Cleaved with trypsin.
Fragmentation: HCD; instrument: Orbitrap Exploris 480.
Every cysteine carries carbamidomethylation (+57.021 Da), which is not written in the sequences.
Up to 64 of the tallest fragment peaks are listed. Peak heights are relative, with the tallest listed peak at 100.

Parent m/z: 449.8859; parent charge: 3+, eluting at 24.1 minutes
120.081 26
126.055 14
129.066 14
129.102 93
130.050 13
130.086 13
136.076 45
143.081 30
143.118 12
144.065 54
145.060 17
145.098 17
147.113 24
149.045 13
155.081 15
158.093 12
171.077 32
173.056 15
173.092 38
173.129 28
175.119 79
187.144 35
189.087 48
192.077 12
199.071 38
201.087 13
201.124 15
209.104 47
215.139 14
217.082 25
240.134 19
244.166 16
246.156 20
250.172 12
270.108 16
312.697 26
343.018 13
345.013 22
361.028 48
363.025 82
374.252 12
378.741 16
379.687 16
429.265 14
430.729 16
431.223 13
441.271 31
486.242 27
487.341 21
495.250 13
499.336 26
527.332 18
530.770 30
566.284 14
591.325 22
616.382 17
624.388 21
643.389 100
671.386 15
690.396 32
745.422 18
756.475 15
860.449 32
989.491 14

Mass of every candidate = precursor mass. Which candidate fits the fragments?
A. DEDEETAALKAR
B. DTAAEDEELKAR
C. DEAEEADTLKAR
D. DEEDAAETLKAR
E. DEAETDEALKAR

Answer: B

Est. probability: 0.99
Labelled peaks: 158.093 = y1-NH3, 175.119 = y1, 189.087 = a2, 199.071 = b2-H2O, 217.082 = b2, 246.156 = y2, 270.108 = b3-H2O, 374.252 = y3, 430.729 = y7++, 486.242 = y8-H2O++, 487.341 = y4, 495.250 = y8++, 530.770 = y9++, 566.284 = y10++, 616.382 = y5, 745.422 = y6, 860.449 = y7, 989.491 = y8